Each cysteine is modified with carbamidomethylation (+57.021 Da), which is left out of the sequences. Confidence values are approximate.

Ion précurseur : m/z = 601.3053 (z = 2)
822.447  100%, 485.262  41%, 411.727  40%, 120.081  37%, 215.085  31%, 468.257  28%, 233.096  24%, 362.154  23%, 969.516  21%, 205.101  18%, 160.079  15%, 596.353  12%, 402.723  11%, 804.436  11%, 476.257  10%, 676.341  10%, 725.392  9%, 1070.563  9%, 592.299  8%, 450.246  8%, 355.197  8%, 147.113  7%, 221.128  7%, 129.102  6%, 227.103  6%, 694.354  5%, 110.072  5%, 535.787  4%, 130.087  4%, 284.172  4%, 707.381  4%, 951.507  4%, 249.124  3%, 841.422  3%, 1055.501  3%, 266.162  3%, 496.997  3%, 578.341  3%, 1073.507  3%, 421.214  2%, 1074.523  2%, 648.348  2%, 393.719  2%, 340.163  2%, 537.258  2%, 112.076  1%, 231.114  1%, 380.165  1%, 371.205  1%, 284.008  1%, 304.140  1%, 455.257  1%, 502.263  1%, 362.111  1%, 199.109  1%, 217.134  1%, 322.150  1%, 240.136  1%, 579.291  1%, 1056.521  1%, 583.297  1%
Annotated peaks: y1 (147.113) | y2 (284.172) | y3 (371.205) | y4 (468.257) | y5 (596.353) | y6 (725.392) | y7 (822.447) | y7++ (411.727) | y8 (969.516) | y8++ (485.262) | y9 (1070.563) | y9++ (535.787) | b2 (233.096) | b3 (380.165) | b9 (1055.501) | y1-H2O (129.102) | y1-NH3 (130.087) | y2-H2O (266.162) | y4-H2O (450.246) | y5-H2O (578.341) | y6-H2O (707.381) | y7-H2O (804.436) | y7-H2O++ (402.723) | y8-H2O (951.507) | y8-H2O++ (476.257) | b2-H2O (215.085) | b3-H2O (362.154) | a2 (205.101) | parent-H2O++ (592.299) | internal PE-CO (199.109) | internal TF-CO (221.128) | internal PE (227.103) | internal TF-H2O (231.114) | internal TF (249.124) | internal PSH-H2O (304.140) | internal PSH (322.150) | internal PEK (355.197) | internal PEKPSH (676.341) | imm(H) (110.072) | imm(F) (120.081)
Leading candidate: MTFPEKPSHK (confidence 0.99)
Formula: C54H84N14O15S; Mass error: -0.1 ppm; Backbone bonds with an ion: 9 of 9; Stretches of unproven order: none

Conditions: Organism of origin: Homo sapiens. The peptides result from digestion with trypsin. The data were collected using HCD fragmentation.